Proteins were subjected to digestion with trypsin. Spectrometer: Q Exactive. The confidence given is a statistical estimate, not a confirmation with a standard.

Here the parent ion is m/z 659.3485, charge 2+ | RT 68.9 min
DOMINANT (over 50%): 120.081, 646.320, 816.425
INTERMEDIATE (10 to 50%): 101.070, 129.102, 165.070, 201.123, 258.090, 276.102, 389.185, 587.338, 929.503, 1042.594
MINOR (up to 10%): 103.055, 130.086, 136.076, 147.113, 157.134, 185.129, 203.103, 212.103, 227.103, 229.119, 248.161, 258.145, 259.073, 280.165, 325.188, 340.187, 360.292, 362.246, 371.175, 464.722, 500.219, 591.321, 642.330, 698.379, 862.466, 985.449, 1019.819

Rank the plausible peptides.
M(ox)QLLGLPC(cam)IEK, 99%

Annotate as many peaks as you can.
y5 = 646.32, y7 = 816.43, b3 = 389.19, b2 = 276.10, y8 = 929.50, y9 = 1042.59, b2-H2O = 258.09, imm Q = 101.07, y1-H2O = 129.10, y1 = 147.11, b3-H2O = 371.18, b2-NH3 = 259.07, b2-CH4SO = 212.10, internal-PC(cam)IE = 500.22, y2-H2O = 258.15, b3-CH4SO = 325.19, y1-NH3 = 130.09

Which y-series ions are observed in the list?
y1, y5, y7, y8 and y9.

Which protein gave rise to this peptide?
FI23145p1 (CG13991-RA, V5P011), residues 772 to 782; the same sequence is also encoded elsewhere (other genes: 2).

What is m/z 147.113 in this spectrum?
The peak at m/z 147.113 is y1: the last residue (K), charge 1+.

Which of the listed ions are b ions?
b2 and b3.